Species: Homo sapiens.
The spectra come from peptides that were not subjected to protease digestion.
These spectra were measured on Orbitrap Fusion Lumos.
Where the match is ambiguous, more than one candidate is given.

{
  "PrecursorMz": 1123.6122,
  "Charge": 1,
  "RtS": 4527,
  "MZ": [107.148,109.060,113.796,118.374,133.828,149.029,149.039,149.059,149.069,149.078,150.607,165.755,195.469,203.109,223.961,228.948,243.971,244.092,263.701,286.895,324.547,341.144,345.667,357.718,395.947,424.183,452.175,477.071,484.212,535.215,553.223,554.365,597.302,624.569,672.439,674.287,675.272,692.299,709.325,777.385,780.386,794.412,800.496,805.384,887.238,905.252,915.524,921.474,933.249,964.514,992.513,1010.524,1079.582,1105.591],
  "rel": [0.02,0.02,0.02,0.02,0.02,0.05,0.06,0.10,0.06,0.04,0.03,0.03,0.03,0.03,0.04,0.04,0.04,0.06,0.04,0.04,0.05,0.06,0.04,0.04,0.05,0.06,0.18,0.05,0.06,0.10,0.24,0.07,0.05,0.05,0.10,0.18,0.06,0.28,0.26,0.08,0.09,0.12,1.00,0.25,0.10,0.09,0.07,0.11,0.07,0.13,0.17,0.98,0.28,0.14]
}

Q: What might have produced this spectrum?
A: [Gln->pyro-Glu]-QPDQTRIVAL
Match confidence: very high, 99%
Not ruled out: nothing close

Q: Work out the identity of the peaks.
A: int. DQ (244.092); int. PDQ (341.144); a4 (424.183); b4 (452.175); b5-H2O (535.215); b5 (553.223); y5-NH3 (554.365); y6 (672.439); b6-NH3 (692.299); b6 (709.325); y7 (800.496); b7-NH3 (805.384); y8 (915.524); b8 (921.474); a9 (964.514); b9 (992.513); precursor-H2O (1105.591)